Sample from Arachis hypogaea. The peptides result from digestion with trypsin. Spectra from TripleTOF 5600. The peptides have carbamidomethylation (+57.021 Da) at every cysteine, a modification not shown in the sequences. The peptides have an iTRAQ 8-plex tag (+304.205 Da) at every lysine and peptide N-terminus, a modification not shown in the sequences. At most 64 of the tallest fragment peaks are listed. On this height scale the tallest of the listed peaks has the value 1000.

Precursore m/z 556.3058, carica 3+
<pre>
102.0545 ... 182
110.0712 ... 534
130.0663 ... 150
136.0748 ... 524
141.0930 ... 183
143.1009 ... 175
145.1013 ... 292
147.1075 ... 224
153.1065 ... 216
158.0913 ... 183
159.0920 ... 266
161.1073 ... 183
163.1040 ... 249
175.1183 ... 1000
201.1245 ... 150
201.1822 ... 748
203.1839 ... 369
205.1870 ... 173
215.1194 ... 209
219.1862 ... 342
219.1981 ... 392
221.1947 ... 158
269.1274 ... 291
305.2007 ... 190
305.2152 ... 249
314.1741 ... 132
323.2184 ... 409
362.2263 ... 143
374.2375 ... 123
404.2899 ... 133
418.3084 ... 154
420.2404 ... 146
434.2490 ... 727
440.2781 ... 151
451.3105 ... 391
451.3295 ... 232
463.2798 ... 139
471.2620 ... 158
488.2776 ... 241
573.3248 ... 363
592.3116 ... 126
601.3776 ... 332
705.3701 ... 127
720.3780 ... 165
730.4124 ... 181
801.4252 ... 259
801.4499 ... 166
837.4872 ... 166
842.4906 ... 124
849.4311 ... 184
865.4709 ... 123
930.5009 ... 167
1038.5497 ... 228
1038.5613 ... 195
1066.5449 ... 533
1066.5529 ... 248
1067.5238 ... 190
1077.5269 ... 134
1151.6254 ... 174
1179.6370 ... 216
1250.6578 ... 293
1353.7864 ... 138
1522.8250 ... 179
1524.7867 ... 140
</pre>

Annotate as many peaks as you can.
* 175.1183 = y1 +R
* 488.2776 = y4 +ALE
* 601.3776 = y5 +L
* 730.4124 = y6 +E
* 801.4499 = y7 +A
* 930.5009 = y8 +E
* 434.2490 = b1 +E
* 1066.5449 = b6
* 1179.6370 = b7 +L
* 1250.6578 = b8 +A
* 158.0913 = y1-17
* 471.2620 = y4-17
* 573.3248 = b2-17
* 849.4311 = b4-17
* 1038.5497 = a6
* 314.1741 = int. AEL
* 102.0545 = E immonium
* 305.2152 = tag ion

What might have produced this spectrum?
ERFEAELALER (confidence 99%)